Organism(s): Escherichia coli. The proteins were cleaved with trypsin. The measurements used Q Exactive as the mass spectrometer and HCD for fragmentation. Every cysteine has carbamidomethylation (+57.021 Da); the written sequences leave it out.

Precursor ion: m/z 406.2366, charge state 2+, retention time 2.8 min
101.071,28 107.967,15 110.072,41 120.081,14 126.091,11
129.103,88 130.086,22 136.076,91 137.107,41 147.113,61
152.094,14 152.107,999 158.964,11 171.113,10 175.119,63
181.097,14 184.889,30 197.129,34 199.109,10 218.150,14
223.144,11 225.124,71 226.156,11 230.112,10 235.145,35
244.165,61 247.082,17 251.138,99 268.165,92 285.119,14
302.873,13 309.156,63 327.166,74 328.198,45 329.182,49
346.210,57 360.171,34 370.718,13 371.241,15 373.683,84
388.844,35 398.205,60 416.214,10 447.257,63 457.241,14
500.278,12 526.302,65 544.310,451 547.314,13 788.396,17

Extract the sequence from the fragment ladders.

From precursor m/z 406.2366 and charge 2+, the neutral mass comes to 810.459 Da.

Beginning at water plus a proton (19.018), read the y ions from the C-terminus:
y1 147.113: +128.095 = K
y2 218.150: +71.037 = A
y3 346.210: +128.060 = Q
y4 447.257: +101.047 = T
y5 544.310: +97.053 = P
MH+ - last y ion: 267.16 = residues not identified by this step

Sequence with mass gaps: (267.16 Da)PTQAK.

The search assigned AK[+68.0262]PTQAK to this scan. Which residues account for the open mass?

267.16 = AK[+68.0262] (calculated 267.158)
Total: 810.460 Da calculated, 810.459 Da from the precursor.

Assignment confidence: very high, 99%
Fragment assignments:
- 101.071: Q immonium
- 129.103: y1-H2O
- 130.086: y1-NH3
- 147.113: y1
- 218.150: y2
- 225.124: b4-NH3^2
- 251.138: b2-NH3
- 268.165: b2
- 309.156: internal-PTQ-H2O
- 327.166: internal-PTQ
- 328.198: y3-H2O
- 329.182: y3-NH3
- 346.210: y3
- 370.718: y6^2
- 398.205: internal-PTQA
- 447.257: y4
- 526.302: y5-H2O
- 544.310: y5